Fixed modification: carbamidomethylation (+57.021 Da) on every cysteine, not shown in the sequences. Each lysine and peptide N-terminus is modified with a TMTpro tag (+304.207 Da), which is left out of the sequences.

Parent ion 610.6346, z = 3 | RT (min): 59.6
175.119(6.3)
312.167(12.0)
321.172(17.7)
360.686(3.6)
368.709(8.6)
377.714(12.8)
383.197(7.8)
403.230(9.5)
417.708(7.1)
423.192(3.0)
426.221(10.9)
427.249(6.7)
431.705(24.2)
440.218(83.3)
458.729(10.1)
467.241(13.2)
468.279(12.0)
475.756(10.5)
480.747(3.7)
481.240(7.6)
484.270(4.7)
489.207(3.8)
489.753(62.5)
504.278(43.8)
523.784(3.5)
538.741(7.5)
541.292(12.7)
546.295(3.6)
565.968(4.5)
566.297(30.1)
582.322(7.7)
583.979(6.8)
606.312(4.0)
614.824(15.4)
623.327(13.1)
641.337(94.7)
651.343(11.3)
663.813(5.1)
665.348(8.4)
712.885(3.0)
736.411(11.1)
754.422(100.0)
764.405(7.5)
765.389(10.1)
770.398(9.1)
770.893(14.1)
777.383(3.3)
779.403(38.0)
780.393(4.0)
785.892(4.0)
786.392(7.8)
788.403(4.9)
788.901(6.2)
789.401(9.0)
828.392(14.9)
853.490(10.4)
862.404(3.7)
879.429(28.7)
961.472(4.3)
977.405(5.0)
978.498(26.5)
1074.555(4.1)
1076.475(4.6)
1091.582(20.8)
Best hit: YNS[Phospho]NNVIHTIDR (firm, 99%)
Mods: phosphorylation on S3
Calculated monoisotopic mass: 1828.8794 Da
Precursor mass error: +1.4 ppm
Intensity explained: 60%
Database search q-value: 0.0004
Protein: Protein phosphatase PPM4, putative (PF3D7_1249300, Q8I4U1)
Measured neutral mass: 1828.882 Da
Order not shown by the fragments: I10-D11
Peak labels: 175.119 [y(1)], 312.167 [y(5)-H2O 2+], 321.172 [y(5) 2+], 368.709 [y(6)-H2O 2+], 377.714 [y(6) 2+], 403.230 [y(3)], 427.249 [y(7) 2+], 468.279 [b(1)], 475.756 [y(8)-NH3 2+], 484.270 [y(8) 2+], 504.278 [y(4)], 541.292 [y(9) 2+], 582.322 [b(2)], 614.824 [b(8)-H3PO4 2+], 623.327 [y(5)-H2O], 641.337 [y(5)], 651.343 [b(3)-H3PO4], 663.813 [b(8) 2+], 665.348 [b(9)-H3PO4 2+], 736.411 [y(6)-H2O], 754.422 [y(6)], 765.389 [b(4)-H3PO4], 779.403 [b(11)-H3PO4 2+], 828.392 [b(11) 2+], 853.490 [y(7)], 879.429 [b(5)-H3PO4], 977.405 [b(5)], 978.498 [b(6)-H3PO4], 1076.475 [b(6)], 1091.582 [b(7)-H3PO4]

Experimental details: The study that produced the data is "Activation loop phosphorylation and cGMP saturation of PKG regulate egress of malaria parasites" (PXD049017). The sample derives from Plasmodium falciparum 3D7. Conditions of this sample: strain: 3D7; material: schizonts; treatment: compound 2 for 2 h then washout for 15 min; extract: phosphopeptides (SMOAC TiO2 and Fe-NTA), high pH reversed-phase fraction; tmt mix: PKG-GFP control, pkg T695A and pkg T695E lines (rapamycin treated), 3 biological x 2 technical replicates; fraction: 4. The digesting enzyme was trypsin. Instrument and fragmentation method: Orbitrap Eclipse, CID.